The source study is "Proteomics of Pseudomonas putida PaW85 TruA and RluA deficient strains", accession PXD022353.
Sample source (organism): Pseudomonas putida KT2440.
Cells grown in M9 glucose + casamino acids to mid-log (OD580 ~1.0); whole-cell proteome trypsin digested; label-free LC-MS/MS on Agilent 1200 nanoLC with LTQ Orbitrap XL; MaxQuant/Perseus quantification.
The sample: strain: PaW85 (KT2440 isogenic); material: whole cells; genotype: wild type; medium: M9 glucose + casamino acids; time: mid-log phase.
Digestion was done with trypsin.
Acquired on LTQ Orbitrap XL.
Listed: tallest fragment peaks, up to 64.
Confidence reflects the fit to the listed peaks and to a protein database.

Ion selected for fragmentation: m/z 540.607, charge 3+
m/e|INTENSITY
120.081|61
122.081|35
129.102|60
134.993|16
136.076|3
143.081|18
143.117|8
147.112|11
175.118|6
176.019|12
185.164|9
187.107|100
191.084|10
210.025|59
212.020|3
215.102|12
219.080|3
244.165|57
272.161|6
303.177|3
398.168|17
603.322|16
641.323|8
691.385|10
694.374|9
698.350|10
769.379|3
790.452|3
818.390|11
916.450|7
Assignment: DVDFKVFAGPANDPK
How sure: 0.99
Mods: none
Elemental formula: C74H110N18O23
Intensity explained: 59%
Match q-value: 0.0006
Organism: Pseudomonas putida
Fragment annotation:
| m/z | ion |
|---|---|
| 120.081 | F immonium |
| 129.102 | y(1)-H2O |
| 147.112 | y(1) |
| 187.107 | a(2) |
| 215.102 | b(2) |
| 244.165 | y(2) |
| 398.168 | int PAND |
| 641.323 | y(6) |
| 698.350 | y(7) |
| 769.379 | y(8) |
| 916.450 | y(9) |